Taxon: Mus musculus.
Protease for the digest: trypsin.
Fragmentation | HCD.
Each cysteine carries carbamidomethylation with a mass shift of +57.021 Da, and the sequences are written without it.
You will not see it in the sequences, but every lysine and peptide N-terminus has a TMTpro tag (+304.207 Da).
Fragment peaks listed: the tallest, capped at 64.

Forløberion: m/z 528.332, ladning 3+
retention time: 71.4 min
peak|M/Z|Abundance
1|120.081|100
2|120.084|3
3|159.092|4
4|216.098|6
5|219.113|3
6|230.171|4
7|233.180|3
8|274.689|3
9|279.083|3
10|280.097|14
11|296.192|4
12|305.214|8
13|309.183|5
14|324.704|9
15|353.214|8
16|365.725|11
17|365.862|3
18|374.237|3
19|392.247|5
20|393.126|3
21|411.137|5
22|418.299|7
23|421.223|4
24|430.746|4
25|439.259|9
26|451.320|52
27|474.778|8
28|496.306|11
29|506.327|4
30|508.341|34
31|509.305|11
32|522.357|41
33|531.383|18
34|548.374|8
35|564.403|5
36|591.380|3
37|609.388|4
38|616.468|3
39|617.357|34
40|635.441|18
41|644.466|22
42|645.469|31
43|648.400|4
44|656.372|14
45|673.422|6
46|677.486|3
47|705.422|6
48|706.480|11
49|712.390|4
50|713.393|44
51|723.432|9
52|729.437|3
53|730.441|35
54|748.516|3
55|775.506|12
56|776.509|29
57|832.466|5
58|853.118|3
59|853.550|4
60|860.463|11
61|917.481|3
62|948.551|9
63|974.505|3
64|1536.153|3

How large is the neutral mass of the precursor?
It is 1581.974 Da, since (m/z − 1.00728) × 3 gives that value.

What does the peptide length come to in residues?
Length: 9 residues.

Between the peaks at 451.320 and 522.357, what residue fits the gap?
The gap is 71.037, which matches alanine (A), residue mass 71.037.

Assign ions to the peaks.
451.32 is y1 | 522.36 is y2 | 635.44 is y3 | 706.48 is y4 | 853.55 is y5 | 392.25 is b1 | 617.36 is b3 | 730.44 is b4 | 948.55 is b6 | 219.11 is FA internal | 120.08 is immonium F | 305.21 is tag ion

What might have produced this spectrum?
SPQLFALAK
Probability: 0.99